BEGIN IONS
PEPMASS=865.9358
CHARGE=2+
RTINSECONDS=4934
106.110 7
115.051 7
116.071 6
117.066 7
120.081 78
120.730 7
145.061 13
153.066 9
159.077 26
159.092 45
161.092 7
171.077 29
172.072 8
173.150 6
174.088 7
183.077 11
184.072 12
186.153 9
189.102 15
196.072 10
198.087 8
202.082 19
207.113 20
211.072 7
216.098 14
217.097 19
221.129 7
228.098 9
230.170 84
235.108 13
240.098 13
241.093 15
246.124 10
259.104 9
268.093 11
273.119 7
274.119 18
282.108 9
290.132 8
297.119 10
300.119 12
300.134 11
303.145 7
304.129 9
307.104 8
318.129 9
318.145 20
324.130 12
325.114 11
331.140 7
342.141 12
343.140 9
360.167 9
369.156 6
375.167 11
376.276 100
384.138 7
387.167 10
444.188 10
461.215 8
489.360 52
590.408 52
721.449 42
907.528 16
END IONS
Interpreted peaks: y1 +K(+229.16) = 376.276; y2 +L = 489.360; y3 +T = 590.408; y4 +M = 721.449; y5 +W = 907.528; b2 +TG = 159.077; b3 +G = 216.098; b4 +G = 273.119; b3-H2O = 198.087; b5-H2O = 342.141; int(GG) = 115.051; int(GS-CO) = 117.066; int(GS) = 145.061; int(GGG) = 172.072; int(GGS-H2O) = 184.072; int(GGS) = 202.082; int(SF-CO) = 207.113; int(SF-H2O) = 217.097; int(SF) = 235.108; int(GGGS) = 259.104; int(WM-CO) = 290.132; int(WM) = 318.129; imm. F = 120.081; imm. W = 159.092; tag ion = 230.170
First choice: TGGGSFSTEWMTLK(+229.16), secure, 99%
Modified residues: a TMT 6/10/11-plex tag on K14
Molecular formula: C74[13C]4H120N17[15N]O24S
Mass error: +1.3 ppm
Bond coverage: 8 of 13
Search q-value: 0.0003
From protein: Replication protein A 70 kDa DNA-binding subunit (RPA1, Q24492)
Protein positions: 416-429
Neutral mass: 1729.857 Da
Stretches of unproven order: T1-G2, S5-E9

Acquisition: Sample from Drosophila melanogaster. Conditions of this sample: material: whole embryos; time: 3-5 h after egg laying (post-MZT); extract: iPOND streptavidin pull-down of EdU-labelled nascent chromatin; multiplexed conditions: EdU pulse and thymidine chase replicates. Enzymatic digestion was performed using trypsin. Fragmentation mode: HCD.